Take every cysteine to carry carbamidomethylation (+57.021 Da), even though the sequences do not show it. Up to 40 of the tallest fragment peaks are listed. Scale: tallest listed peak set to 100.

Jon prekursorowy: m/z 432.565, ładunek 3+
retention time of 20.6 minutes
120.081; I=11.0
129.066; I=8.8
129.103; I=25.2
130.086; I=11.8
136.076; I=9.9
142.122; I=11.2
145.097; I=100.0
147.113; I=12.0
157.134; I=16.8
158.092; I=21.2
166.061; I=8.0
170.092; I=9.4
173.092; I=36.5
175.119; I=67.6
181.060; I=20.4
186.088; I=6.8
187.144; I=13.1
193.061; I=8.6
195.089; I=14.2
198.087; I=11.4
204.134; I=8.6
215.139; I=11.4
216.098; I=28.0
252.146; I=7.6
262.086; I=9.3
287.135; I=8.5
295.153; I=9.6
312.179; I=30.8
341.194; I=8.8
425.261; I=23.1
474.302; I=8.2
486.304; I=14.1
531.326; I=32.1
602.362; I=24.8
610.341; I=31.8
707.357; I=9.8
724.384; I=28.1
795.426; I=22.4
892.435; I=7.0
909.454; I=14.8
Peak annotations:
175.119: y1+
312.179: y2+
425.261: y3+
610.341: y5+
724.384: y6+
795.426: y7+
173.092: b2+
158.092: y1-NH3+
295.153: y2-NH3+
707.357: y6-NH3+
892.435: y8-NH3+
145.097: a2+
186.088: NA internal
187.144: IT-CO internal
198.087: TN-H2O internal
215.139: IT internal
216.098: TN internal
287.135: TNA internal
Best candidate: TAITNANGQIHR (prob. 0.99)
Chemical formula: C53H90N20O18
Calculated monoisotopic mass: 1294.6742 Da
Intensity explained: 61%
Bonds covered: 7 of 11
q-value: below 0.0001
From protein: Small ribosomal subunit protein bS6 (rpsF, B4F275)
Residues: 27-38
Taxon: Proteus mirabilis

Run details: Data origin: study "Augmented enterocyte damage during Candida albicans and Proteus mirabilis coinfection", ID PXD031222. Species in the dataset: Candida albicans and Proteus mirabilis HI4320. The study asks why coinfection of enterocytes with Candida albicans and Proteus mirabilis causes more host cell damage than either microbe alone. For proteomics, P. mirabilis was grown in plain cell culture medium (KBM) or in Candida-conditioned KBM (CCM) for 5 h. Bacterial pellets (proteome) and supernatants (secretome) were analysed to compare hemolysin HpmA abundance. The sample: strain: HI4320; medium: KBM cell culture medium; treatment: none (unconditioned medium); time: 5 h. Protein digestion was performed with trypsin. What were the spectra measured on? Q Exactive HF.